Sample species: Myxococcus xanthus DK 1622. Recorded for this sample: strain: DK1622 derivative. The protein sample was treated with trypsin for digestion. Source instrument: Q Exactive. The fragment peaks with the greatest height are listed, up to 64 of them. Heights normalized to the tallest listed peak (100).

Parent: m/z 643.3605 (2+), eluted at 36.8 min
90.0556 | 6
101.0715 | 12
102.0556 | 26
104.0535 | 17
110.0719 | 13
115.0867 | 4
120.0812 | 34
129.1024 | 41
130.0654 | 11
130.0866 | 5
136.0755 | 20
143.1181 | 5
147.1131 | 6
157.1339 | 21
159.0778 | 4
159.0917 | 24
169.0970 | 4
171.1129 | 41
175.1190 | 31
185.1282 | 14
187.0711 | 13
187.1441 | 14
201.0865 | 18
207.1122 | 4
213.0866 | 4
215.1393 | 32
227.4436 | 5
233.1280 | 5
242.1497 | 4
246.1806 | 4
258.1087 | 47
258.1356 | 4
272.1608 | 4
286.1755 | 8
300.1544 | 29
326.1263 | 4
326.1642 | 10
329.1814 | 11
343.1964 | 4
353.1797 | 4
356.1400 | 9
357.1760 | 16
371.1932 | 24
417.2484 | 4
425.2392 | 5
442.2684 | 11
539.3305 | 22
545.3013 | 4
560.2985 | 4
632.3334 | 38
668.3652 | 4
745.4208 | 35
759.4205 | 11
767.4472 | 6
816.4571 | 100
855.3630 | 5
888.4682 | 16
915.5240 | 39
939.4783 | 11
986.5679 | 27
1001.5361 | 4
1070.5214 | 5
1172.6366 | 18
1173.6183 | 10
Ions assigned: y1 +R (175.12), y3 +LE (417.25), y4 +Q (545.30), y5 +S (632.33), y6 +L (745.42), y7 +A (816.46), y8 +V (915.52), y9 +A (986.57), y11 +GE (1172.64), b2 +IG (171.11), b3 +E (300.15), b4 +A (371.19), b4-H2O (353.18), a2 (143.12), a3 (272.16), a4 (343.20), int AL-CO (157.13), int GE-CO (159.08), int AL (185.13), int GE (187.07), int EA (201.09), int QL (242.15), int GEA (258.11), int LSQ (329.18), int GEAV (357.18), int LSQL (442.27), Q immonium (101.07), E immonium (102.06)
Candidate peptides:
1. IGEAVALSQLER, probability 99%
Modifications: none | Calculated mass: 1284.7038 Da | Precursor mass error: +2.1 ppm | Matched intensity: 61% | Backbone bonds with an ion: 10 of 11 | Neutral mass: 1284.706 Da | Order not shown by the fragments: L10-E11